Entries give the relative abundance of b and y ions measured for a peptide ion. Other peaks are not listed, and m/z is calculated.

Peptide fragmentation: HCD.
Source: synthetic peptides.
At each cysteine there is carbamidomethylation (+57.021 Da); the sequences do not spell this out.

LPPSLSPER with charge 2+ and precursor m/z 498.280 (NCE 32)
	m=785.415 i=100 [y7]
	m=441.738 i=95 [y8^2]
	m=393.211 i=20 [y7^2]
	m=211.144 i=15 [b2]
	m=688.362 i=11 [y6]
	m=488.246 i=5 [y4]
	m=601.330 i=4 [y5]
	m=175.119 i=4 [y1]
	m=882.468 i=3 [y8]
	m=401.214 i=3 [y3]
	m=395.229 i=1 [b4]
	m=308.197 i=1 [b3]
	m=508.313 i=1 [b5]

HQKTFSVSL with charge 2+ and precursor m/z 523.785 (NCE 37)
	m=219.134 i=100 [y2]
	m=110.071 i=82 [imm. H]
	m=266.125 i=64 [b2]
	m=132.102 i=48 [y1]
	m=729.368 i=20 [b6]
	m=828.436 i=10 [b7]
	m=394.220 i=10 [b3]
	m=642.336 i=8 [b5]
	m=365.188 i=7 [b6^2]
	m=495.267 i=6 [b4]
	m=458.238 i=3 [b8^2]
	m=321.672 i=3 [b5^2]
	m=915.468 i=3 [b8]
	m=414.722 i=3 [b7^2]
	m=318.202 i=2 [y3]

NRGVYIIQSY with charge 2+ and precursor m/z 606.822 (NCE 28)
	m=703.389 i=100 [b6]
	m=816.473 i=93 [b7]
	m=944.531 i=75 [b8]
	m=269.113 i=52 [y2]
	m=182.081 i=32 [y1]
	m=590.305 i=24 [b5]
	m=397.172 i=15 [y3]
	m=408.740 i=10 [b7^2]
	m=1031.563 i=10 [b9]
	m=427.241 i=10 [b4]
	m=516.285 i=8 [b9^2]
	m=352.198 i=8 [b6^2]
	m=510.256 i=4 [y4]
	m=472.769 i=3 [b8^2]
	m=271.151 i=2 [b2]
	m=295.656 i=1 [b5^2]
	m=786.403 i=1 [y6]
	m=623.340 i=1 [y5]
	m=328.173 i=1 [b3]

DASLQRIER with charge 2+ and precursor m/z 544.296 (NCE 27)
	m=486.783 i=100 [y8^2]
	m=175.119 i=19 [y1]
	m=913.474 i=18 [b8]
	m=187.071 i=4 [b2]
	m=274.103 i=4 [b3]
	m=451.264 i=2 [y7^2]
	m=417.246 i=2 [y3]
	m=784.431 i=2 [b7]
	m=671.347 i=2 [b6]
	m=304.162 i=2 [y2]
	m=407.748 i=1 [y6^2]
	m=573.347 i=1 [y4]
	m=387.187 i=1 [b4]

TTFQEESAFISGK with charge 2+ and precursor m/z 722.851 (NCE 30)
	m=967.473 i=100 [y9]
	m=291.166 i=65 [y3]
	m=838.430 i=49 [y8]
	m=1095.532 i=40 [y10]
	m=709.388 i=37 [y7]
	m=1242.600 i=34 [y11]
	m=203.103 i=32 [b2]
	m=404.250 i=27 [y4]
	m=551.319 i=23 [y5]
	m=204.134 i=16 [y2]
	m=621.804 i=14 [y11^2]
	m=622.356 i=12 [y6]
	m=548.269 i=8 [y10^2]
	m=478.230 i=7 [b4]
	m=607.272 i=5 [b5]
	m=350.171 i=5 [b3]
	m=147.113 i=5 [y1]
	m=894.384 i=2 [b8]
	m=736.315 i=1 [b6]
	m=1041.452 i=1 [b9]

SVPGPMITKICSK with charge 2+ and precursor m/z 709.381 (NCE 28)
	m=616.331 i=100 [y11^2]
	m=539.293 i=8 [y9^2]
	m=567.804 i=4 [y10^2]
	m=1231.654 i=4 [y11]
	m=736.402 i=3 [y6]
	m=1134.601 i=2 [y10]
	m=187.108 i=2 [b2]
	m=849.486 i=2 [y7]
	m=1077.579 i=1 [y9]
	m=394.175 i=1 [y3]
	m=507.260 i=1 [y4]
	m=234.145 i=1 [y2]
	m=635.354 i=1 [y5]
	m=665.865 i=1 [y12^2]
	m=147.113 i=1 [y1]
	m=980.527 i=1 [y8]
	m=284.160 i=1 [b3]
	m=341.182 i=1 [b4]

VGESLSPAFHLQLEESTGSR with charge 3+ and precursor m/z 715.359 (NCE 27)
	m=829.910 i=100 [y15^2]
	m=786.394 i=78 [y14^2]
	m=929.968 i=41 [y17^2]
	m=1023.000 i=31 [y19^2]
	m=886.452 i=26 [y16^2]
	m=157.097 i=18 [b2]
	m=286.140 i=17 [b3]
	m=1006.480 i=11 [y9]
	m=878.421 i=10 [y8]
	m=373.172 i=9 [b4]
	m=994.490 i=9 [y18^2]
	m=628.815 i=7 [y11^2]
	m=486.256 i=7 [b5]
	m=702.349 i=7 [y12^2]
	m=765.337 i=7 [y7]
	m=507.252 i=7 [y5]
	m=1119.564 i=6 [y10]
	m=737.868 i=4 [y13^2]
	m=1256.623 i=4 [y11]
	m=636.295 i=4 [y6]
	m=985.479 i=3 [b19^2]
	m=175.119 i=3 [y1]
	m=420.220 i=2 [y4]
	m=573.288 i=2 [b6]
	m=319.172 i=2 [y3]

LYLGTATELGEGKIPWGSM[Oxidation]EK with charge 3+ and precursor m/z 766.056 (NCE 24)
	m=1011.006 i=100 [b19^2]
	m=1010.506 i=89 [y19^2]
	m=277.155 i=83 [b2]
	m=953.964 i=70 [y18^2]
	m=850.376 i=25 [y7]
	m=874.930 i=13 [y16^2]
	m=390.239 i=12 [b3]
	m=839.411 i=12 [y15^2]
	m=925.454 i=12 [y17^2]
	m=425.692 i=10 [y7^2]
	m=1092.038 i=9 [y20^2]
	m=724.366 i=5 [y13^2]
	m=667.824 i=4 [y12^2]
	m=788.887 i=4 [y14^2]
	m=963.460 i=3 [y8]
	m=567.244 i=3 [y5]
	m=1334.641 i=3 [y12]
	m=447.260 i=3 [b4]
	m=1148.577 i=2 [y10]
	m=1148.583 i=2 [b11]
	m=723.896 i=2 [b14^2]
	m=548.308 i=2 [b5]
	m=574.792 i=2 [y10^2]
	m=753.324 i=2 [y6]
	m=619.345 i=1 [b6]
	m=482.234 i=1 [y8^2]
	m=667.354 i=1 [b13^2]
	m=1446.784 i=1 [b14]
	m=1333.700 i=1 [b13]
	m=849.435 i=1 [b8]
	m=962.519 i=1 [b9]
	m=639.313 i=1 [y11^2]
	m=276.155 i=1 [y2]
	m=423.191 i=1 [y3]
	m=510.223 i=1 [y4]
	m=147.113 i=1 [y1]
	m=1091.555 i=1 [y9]
	m=1277.620 i=1 [y11]
	m=720.393 i=1 [b7]
	m=284.126 i=1 [y5^2]

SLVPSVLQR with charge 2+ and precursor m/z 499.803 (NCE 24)
	m=699.415 i=100 [y6]
	m=350.211 i=68 [y6^2]
	m=201.123 i=49 [b2]
	m=300.192 i=17 [b3]
	m=399.745 i=17 [y7^2]
	m=798.483 i=8 [y7]
	m=602.362 i=4 [y5]
	m=416.262 i=2 [y3]
	m=515.330 i=2 [y4]
	m=175.119 i=1 [y1]
	m=303.178 i=1 [y2]
	m=397.245 i=1 [b4]
	m=301.685 i=1 [y5^2]

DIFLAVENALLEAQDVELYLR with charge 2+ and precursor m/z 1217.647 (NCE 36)
	m=376.187 i=100 [b3]
	m=560.308 i=57 [b5]
	m=229.118 i=57 [b2]
	m=489.271 i=50 [b4]
	m=792.461 i=36 [y6]
	m=1235.627 i=35 [y10]
	m=1348.711 i=34 [y11]
	m=1106.584 i=33 [y9]
	m=175.119 i=26 [y1]
	m=973.499 i=26 [b9]
	m=973.515 i=26 [y17^2]
	m=564.350 i=22 [y4]
	m=1461.795 i=20 [y12]
	m=451.266 i=17 [y3]
	m=659.376 i=14 [b6]
	m=1775.917 i=13 [y15]
	m=1646.875 i=13 [y14]
	m=907.488 i=12 [y7]
	m=693.393 i=11 [y5]
	m=1532.832 i=11 [y13]
	m=1035.547 i=10 [y8]
	m=288.203 i=10 [y2]
	m=1874.986 i=6 [y16]
	m=1946.023 i=5 [y17]
	m=788.419 i=3 [b7]
	m=1199.667 i=2 [b11]
	m=618.317 i=2 [y10^2]

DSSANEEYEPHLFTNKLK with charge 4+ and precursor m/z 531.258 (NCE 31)
	m=549.327 i=100 [y9^2]
	m=695.380 i=62 [y11^2]
	m=759.901 i=19 [y12^2]
	m=147.113 i=15 [y1]
	m=500.801 i=15 [y8^2]
	m=203.066 i=13 [b2]
	m=613.848 i=13 [y10^2]
	m=750.451 i=11 [y6]
	m=604.221 i=11 [b6]
	m=824.422 i=10 [y13^2]
	m=863.535 i=10 [y7]
	m=260.197 i=9 [y2]
	m=1097.647 i=8 [y9]
	m=881.444 i=6 [y14^2]
	m=463.922 i=6 [y11^3]
	m=603.382 i=6 [y5]
	m=361.135 i=5 [b4]
	m=475.178 i=4 [b5]
	m=366.554 i=4 [y9^3]
	m=290.098 i=3 [b3]
	m=1000.594 i=3 [y8]
	m=502.335 i=3 [y4]